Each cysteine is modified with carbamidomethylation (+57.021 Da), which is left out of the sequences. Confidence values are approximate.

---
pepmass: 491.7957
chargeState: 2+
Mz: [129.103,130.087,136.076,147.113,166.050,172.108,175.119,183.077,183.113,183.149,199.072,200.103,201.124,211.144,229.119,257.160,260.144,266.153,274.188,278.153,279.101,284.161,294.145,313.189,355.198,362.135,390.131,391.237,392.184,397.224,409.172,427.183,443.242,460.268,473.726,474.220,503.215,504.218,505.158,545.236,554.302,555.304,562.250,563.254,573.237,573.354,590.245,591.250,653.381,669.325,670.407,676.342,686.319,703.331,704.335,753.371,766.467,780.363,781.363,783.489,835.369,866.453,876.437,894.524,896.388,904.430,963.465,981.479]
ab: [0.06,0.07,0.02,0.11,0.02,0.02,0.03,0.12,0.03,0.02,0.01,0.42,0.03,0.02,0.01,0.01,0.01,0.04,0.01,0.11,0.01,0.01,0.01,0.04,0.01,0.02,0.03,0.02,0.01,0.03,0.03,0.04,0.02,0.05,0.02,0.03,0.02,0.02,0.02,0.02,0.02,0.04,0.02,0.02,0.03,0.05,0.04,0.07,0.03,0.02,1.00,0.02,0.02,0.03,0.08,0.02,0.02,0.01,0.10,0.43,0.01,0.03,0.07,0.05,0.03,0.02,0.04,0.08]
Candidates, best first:
#1 AQLPLWVR (99%)
Modified residues: none; Elemental formula: C47H75N13O10; Precursor mass error: +0.9 ppm; Explained intensity: 58%; Measured neutral mass: 981.577 Da; Residues the ladder does not order: A1-Q2
Peak annotations: 172.108 = a2, 175.119 = y1, 183.077 = b2-NH3, 183.149 = internal LP-CO, 200.103 = b2, 211.144 = internal LP, 257.160 = y2-NH3, 274.188 = y2, 313.189 = b3, 397.224 = internal PLW, 443.242 = y3-NH3, 460.268 = y3, 573.354 = y4, 653.381 = y5-NH3, 670.407 = y5, 766.467 = y6-NH3, 783.489 = y6, 894.524 = y7-NH3

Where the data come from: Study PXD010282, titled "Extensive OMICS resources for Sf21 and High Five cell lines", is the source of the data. Species in the dataset: Spodoptera frugiperda and Trichoplusia ni. Digested with trypsin. Fragment peaks have been charge-reduced to 1+ wherever their charge could be determined.